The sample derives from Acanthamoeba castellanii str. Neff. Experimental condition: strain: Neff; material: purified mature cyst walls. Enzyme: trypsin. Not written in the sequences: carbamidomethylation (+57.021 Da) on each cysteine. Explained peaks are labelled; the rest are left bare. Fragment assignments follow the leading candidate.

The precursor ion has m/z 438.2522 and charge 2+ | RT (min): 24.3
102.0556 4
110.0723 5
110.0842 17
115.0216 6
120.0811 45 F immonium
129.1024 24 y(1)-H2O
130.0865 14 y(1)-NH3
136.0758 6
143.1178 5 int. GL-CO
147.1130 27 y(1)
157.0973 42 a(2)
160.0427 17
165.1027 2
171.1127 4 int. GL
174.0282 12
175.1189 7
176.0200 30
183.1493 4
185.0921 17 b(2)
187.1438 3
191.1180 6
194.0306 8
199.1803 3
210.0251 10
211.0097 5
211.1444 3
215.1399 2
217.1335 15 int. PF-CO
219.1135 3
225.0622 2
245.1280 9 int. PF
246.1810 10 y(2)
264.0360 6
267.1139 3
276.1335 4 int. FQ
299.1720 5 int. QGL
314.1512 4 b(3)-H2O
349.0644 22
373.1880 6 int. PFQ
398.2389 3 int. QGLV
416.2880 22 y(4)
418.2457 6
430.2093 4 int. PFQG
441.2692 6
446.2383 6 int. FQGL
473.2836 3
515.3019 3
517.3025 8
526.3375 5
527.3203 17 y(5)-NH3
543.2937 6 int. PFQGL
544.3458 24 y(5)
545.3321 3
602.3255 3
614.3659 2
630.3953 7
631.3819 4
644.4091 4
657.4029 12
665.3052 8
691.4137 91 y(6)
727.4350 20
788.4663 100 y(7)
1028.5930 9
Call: SPFQGLVK [very high]
Monoisotopic mass: 874.4913 Da; Explained intensity: 64%; Cleavages seen: 6 of 7; Protein match: Prohibitin (ACA1_209830, L8GYH4); Position in protein: 4-11; Protein's organism: Acanthamoeba castellanii; Precursor neutral mass: 874.490 Da; Order not fixed by the main ion series: G5-L6